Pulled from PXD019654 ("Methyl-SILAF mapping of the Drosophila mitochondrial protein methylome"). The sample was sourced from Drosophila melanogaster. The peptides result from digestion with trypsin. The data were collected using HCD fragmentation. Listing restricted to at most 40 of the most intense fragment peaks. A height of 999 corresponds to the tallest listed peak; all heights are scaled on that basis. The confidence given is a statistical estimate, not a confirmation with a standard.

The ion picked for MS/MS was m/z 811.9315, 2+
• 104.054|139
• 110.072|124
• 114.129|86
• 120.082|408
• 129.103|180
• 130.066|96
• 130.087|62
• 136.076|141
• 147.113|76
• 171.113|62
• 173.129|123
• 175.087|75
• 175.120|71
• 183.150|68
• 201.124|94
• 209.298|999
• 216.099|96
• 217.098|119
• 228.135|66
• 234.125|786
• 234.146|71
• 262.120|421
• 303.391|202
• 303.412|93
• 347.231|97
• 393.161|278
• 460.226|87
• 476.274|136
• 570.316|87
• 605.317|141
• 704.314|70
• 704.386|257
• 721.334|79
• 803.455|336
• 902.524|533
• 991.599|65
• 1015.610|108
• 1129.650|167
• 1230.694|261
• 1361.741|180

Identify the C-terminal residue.
Lysine [K].

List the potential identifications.
NFMTNIVVVEELSK (confident)

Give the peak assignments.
{"147.113": "y1", "234.146": "y2", "347.231": "y3", "476.274": "y4", "605.317": "y5", "704.386": "y6", "803.455": "y7", "902.524": "y8", "1015.610": "y9", "1129.650": "y10", "1230.694": "y11", "1361.741": "y12", "262.120": "b2", "393.161": "b3", "721.334": "b6", "129.103": "y1-H2O", "130.087": "y1-NH3", "704.314": "b6-NH3", "234.125": "a2", "173.129": "int(LS-CO)", "201.124": "int(LS)", "216.099": "int(TN)", "228.135": "int(NI)", "460.226": "int(MTNI)", "104.054": "Imm-M", "120.082": "Imm-F"}

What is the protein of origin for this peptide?
Short/branched chain specific acyl-CoA dehydrogenase, mitochondrial (CG3902, Q95U46), residues 97 to 110; it is shared, with other genes numbering 1.

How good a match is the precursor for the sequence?
The calculated value is m/z 811.9265, and the resulting error is +6.1 ppm.

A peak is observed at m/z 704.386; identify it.
m/z 704.386 corresponds to y6, i.e. the last 6 residues (VEELSK), charge 1+.